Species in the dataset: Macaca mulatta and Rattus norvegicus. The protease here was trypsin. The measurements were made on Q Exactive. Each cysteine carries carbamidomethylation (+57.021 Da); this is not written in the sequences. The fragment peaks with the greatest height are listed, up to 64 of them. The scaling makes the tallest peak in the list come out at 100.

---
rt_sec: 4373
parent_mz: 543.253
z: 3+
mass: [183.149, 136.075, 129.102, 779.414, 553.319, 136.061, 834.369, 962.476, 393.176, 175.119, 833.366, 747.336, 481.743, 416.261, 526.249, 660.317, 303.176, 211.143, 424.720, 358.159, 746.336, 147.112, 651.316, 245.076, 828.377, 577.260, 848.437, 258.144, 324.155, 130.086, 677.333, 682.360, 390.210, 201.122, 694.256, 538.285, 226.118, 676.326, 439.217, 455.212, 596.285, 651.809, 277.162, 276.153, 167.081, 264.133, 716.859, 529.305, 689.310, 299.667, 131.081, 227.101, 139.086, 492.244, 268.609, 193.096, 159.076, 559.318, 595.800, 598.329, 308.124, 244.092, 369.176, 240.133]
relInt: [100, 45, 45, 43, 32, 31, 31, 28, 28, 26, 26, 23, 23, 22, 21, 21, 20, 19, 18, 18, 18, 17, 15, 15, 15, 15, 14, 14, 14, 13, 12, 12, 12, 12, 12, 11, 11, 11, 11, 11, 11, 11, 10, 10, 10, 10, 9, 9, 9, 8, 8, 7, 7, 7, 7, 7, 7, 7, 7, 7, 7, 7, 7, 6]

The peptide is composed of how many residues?
13 residues in total.

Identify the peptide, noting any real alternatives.
PIEDINS[Phospho]PEHIQR
Match confidence: 99%

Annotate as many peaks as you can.
ion	m/z
y(1)	175.119
y(2)	303.176
y(3)	416.261
y(4)	553.319
y(4)^2	277.162
y(5)	682.360
y(6)	779.414
y(6)^2	390.210
b(2)	211.143
b(4)	455.212
y(7)-H3PO4	848.437
y(7)-H3PO4^2	424.720
y(8)-H3PO4	962.476
y(8)-H3PO4^2	481.743
y(9)-H3PO4^2	538.285
y(10)-H3PO4^2	595.800
y(11)-H3PO4^2	660.317
y(12)-H3PO4^2	716.859
a(2)	183.149
PE internal	227.101
ED internal	245.076
IED internal	358.159

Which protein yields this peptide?
Gamma-aminobutyric acid type B receptor subunit 2 (Gabbr2, O88871, Rattus norvegicus), residues 877 to 889; it is shared, with other genes numbering 2.

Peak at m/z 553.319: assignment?
The ion observed at m/z 553.319 is y(4). It represents the last 4 residues (HIQR), charge 1+.

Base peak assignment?
The ion a(2) accounts for m/z 183.149: the first 2 residues (PI), charge 1+, minus CO.